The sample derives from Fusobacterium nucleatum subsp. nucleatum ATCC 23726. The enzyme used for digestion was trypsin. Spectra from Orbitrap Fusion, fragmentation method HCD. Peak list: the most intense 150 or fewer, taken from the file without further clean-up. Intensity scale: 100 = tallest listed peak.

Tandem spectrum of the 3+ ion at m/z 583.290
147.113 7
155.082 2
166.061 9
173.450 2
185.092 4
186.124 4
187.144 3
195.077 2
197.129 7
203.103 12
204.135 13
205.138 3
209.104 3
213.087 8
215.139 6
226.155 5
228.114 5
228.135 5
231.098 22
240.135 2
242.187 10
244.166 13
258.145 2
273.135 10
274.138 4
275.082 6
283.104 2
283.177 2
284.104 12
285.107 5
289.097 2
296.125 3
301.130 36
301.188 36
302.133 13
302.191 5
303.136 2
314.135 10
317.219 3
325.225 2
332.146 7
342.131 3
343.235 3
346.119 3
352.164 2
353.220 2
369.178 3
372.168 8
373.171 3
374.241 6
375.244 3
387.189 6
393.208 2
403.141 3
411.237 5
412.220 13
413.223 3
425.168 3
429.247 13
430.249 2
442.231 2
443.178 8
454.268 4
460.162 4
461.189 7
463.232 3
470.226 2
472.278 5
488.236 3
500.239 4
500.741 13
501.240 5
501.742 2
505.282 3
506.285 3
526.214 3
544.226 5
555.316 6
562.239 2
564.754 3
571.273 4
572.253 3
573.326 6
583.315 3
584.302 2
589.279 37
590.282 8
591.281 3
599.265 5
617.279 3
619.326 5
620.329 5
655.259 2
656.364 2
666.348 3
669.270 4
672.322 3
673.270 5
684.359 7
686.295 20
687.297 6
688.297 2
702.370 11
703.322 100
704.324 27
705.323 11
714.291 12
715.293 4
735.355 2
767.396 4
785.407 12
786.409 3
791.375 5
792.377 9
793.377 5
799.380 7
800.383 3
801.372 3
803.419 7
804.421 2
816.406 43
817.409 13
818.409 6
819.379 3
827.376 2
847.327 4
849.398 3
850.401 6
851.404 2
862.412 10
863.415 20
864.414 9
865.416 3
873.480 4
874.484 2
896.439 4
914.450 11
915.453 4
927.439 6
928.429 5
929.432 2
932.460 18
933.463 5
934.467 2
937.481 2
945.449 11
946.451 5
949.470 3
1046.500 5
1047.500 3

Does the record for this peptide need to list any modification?
Yes, this peptide has carbamidomethylation on C11.

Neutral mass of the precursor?
1746.848 Da, i.e. (m/z − 1.00728) × 3.

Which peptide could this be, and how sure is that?
LKTETETEINC[+57.0215]QGPK
ID confidence: 99%
Not ruled out: nothing close

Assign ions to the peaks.
y1+ (147.113) | y2+ (244.166) | y3+ (301.188) | y4+ (429.247) | y5+ (589.279) | y6+ (703.322) | y6++ (352.164) | y7+ (816.406) | y8+ (945.449) | y9+ (1046.500) | b2+ (242.187) | b3+ (343.235) | b4+ (472.278) | b5+ (573.326) | b6+ (702.370) | b7+ (803.419) | b8+ (932.460) | b14++ (801.372) | y2-H2O+ (226.155) | y3-H2O+ (283.177) | y4-H2O+ (411.237) | y4-NH3+ (412.220) | y5-NH3+ (572.253) | y6-NH3+ (686.295) | y7-NH3+ (799.380) | y8-H2O+ (927.439) | y8-NH3+ (928.429) | b3-H2O+ (325.225) | b4-H2O+ (454.268) | b5-H2O+ (555.316) | b6-H2O+ (684.359) | b7-H2O+ (785.407) | b7-H2O++ (393.208) | b8-H2O+ (914.450) | b14-H2O++ (792.377) | internal GP (155.082) | internal TE-CO (203.103) | internal TE-H2O (213.087) | internal IN (228.135) | internal TE (231.098) | internal NC[+57.0215] (275.082) | internal C[+57.0215]Q (289.097) | internal TET-H2O (314.135) | internal TET (332.146) | internal C[+57.0215]QG (346.119) | internal NC[+57.0215]Q (403.141) | internal NC[+57.0215]QG (460.162) | internal TETE (461.189) | y3+ isotope (302.191) | y4-NH3+ isotope (413.223) | y4+ isotope (430.249) | y5+ isotope (590.282) | y5+ 2nd isotope (591.281) | y6-NH3+ isotope (687.297) | y6-NH3+ 2nd isotope (688.297) | y6+ isotope (704.324) | y6+ 2nd isotope (705.323) | b7-H2O+ isotope (786.409) | y7-NH3+ isotope (800.383) | b7+ isotope (804.421) | y7+ isotope (817.409) | y7+ 2nd isotope (818.409) | b8-H2O+ isotope (915.453) | y8-NH3+ isotope (929.432) | b8+ isotope (933.463) | b8+ 2nd isotope (934.467) | y8+ isotope (946.451) | y9+ isotope (1047.500)